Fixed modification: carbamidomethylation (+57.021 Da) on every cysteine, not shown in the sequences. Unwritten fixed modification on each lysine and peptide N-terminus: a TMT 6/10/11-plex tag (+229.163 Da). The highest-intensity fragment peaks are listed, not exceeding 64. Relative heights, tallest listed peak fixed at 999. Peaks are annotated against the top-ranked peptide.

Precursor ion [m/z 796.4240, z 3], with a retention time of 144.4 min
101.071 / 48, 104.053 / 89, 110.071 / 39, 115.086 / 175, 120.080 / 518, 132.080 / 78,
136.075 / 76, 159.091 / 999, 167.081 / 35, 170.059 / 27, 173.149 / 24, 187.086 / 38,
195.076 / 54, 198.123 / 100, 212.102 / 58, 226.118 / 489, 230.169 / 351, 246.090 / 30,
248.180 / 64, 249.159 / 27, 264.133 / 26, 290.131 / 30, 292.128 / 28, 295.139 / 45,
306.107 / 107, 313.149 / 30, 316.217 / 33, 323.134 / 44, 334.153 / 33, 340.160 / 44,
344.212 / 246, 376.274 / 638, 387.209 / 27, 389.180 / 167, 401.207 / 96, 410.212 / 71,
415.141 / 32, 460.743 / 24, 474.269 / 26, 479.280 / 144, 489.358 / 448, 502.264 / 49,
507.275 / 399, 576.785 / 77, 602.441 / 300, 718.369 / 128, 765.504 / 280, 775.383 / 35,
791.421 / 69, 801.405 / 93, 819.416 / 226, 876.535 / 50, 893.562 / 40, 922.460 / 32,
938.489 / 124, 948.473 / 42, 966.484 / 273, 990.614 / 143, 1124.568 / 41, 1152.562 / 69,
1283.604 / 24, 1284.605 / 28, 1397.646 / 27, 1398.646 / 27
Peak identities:
376.27 y1 +K
489.36 y2 +I
602.44 y3 +L
765.50 y4 +Y
893.56 y5 +Q
990.61 y6 +P
344.21 b1 +N
507.28 b2 +Y
718.37 b4 +PN
819.42 b5 +T
966.48 b6 +F
1152.56 b7 +W
1283.60 b8 +M
1397.65 b9 +N
876.54 y5-NH3
801.41 b5-H2O
948.47 b6-H2O
316.22 a1
479.28 a2
791.42 a5
938.49 a6
1124.57 a7
198.12 internal-PQ-CO
212.10 internal-PN
226.12 internal-PQ
246.09 internal-MN
264.13 internal-QY-CO
292.13 internal-QY
295.14 internal-PNT-H2O
313.15 internal-PNT
334.15 internal-FW
340.16 internal-NPQ
389.18 internal-PQY
502.26 internal-PQYL
101.07 Imm-Q
104.05 Imm-M
120.08 Imm-F
136.08 Imm-Y
159.09 Imm-W
230.17 whole tag
1284.61 b8 13C
1398.65 b9 13C
Possible peptides:
- NYPNTFWMNPQYLIK (99%)
Modifications: only the fixed ones
Chemical formula: C108[13C]8H169N23[15N]2O27S
Monoisotopic mass: 2386.2550 Da
Share of listed intensity explained: 86%
Bonds covered: 13 of 14
Observed mass: 2386.250 Da
Order not fixed by the main ion series: P3-N4

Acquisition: The sample was sourced from Mus musculus. Sample conditions: material: primary lung fibroblasts; tmt channels: control, hypoosmotic, hyperosmotic, low temperature, high temperature (duplicates) mixed in one run. Proteolysis was carried out with trypsin. Recorded with HCD fragmentation (instrument: Q Exactive).